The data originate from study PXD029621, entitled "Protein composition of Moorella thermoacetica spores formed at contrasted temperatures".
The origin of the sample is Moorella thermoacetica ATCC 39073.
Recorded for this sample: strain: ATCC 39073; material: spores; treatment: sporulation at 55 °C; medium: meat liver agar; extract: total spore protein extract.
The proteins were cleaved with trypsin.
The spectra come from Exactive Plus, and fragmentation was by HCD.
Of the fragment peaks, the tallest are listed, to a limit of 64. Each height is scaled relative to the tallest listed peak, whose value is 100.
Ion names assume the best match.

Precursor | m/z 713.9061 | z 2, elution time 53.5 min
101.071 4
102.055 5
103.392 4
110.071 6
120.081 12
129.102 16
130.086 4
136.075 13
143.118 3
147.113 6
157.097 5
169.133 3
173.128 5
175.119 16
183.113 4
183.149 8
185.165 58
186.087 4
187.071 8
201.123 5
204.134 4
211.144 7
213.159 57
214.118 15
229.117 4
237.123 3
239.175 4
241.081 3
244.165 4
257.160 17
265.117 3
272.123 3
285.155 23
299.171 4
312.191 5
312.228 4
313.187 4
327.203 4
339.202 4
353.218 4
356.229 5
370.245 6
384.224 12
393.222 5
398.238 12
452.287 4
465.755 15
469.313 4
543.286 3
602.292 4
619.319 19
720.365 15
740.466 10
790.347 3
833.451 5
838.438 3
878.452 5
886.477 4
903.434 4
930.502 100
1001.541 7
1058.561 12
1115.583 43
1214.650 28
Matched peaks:
930.502 → y8
185.165 → a2
213.159 → b2
1115.583 → y11
1214.650 → y12
285.155 → internal VGGA
619.319 → y5
129.102 → internal VG-CO
175.119 → y1
720.365 → y6
214.118 → internal VGG
465.755 → y8++
1058.561 → y10
120.081 → Imm-F
183.149 → internal PI-CO
1001.541 → y9
211.144 → internal PI
102.055 → Imm-E
157.097 → internal VG
393.222 → y3
833.451 → y7
312.191 → internal PIT
186.087 → internal GGA
327.203 → internal IVGG
602.292 → y5-NH3
339.202 → internal GAPI
312.228 → b3
Leading candidate: VIVGGAPITPEFAR - very high, 99%
Modifications: none; Chemical formula: C66H107N17O18; Monoisotopic mass: 1425.7980 Da; Bonds covered: 10 of 13; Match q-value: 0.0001; Precursor neutral mass: 1425.798 Da; Residues whose order the peaks leave open: V1-I2, P10-E11, F12-A13